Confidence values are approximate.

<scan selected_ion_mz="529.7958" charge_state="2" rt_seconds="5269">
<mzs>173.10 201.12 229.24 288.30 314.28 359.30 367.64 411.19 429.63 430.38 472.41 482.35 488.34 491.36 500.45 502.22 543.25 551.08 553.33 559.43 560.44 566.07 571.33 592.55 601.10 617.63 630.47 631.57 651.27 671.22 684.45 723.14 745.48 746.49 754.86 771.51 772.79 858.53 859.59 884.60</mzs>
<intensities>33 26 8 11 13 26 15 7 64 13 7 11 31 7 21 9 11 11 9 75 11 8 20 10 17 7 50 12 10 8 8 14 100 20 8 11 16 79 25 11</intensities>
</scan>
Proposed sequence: SLLDAAEAIR
Posterior probability: 0.99
PTMs: none
Calculated mass: 1057.5768 Da
Precursor error: +0.3 ppm
Bond coverage: 8 of 9
Order taken from the database: S1-L2
Annotated peaks: 173.10 [a2], 201.12 [b2], 288.30 [y2], 314.28 [b3], 359.30 [y3], 411.19 [b4-18], 429.63 [y8^2], 472.41 [a5], 482.35 [b5-18], 488.34 [y4], 500.45 [b5], 553.33 [b6-18], 559.43 [y5], 560.44 [y5+i], 571.33 [b6], 630.47 [y6], 631.57 [y6+i], 745.48 [y7], 746.49 [y7+i], 771.51 [b8], 858.53 [y8], 859.59 [y8+i], 884.60 [b9]

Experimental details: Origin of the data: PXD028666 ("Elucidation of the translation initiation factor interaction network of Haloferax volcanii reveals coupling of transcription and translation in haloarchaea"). Biological source: Haloferax volcanii. The study maps the protein-protein interaction network of archaeal translation initiation factors and RNA polymerase subunits in Haloferax volcanii. N-terminally His6-tagged baits were overproduced in deletion or wild-type strains, affinity isolated under high salt, and co-isolated proteins identified by LC-MS/MS, with DHFR-overproducing and empty-vector strains as negative controls, in three biological replicates. Sample details: material: cytoplasmic extract, nickel affinity eluate; extract: His6-tag co-affinity isolation, tryptic digest. Proteins were proteolysed with trypsin. Run on LTQ Orbitrap Velos, fragmented with CID. Expect fragment mass errors of up to 0.5 m/z.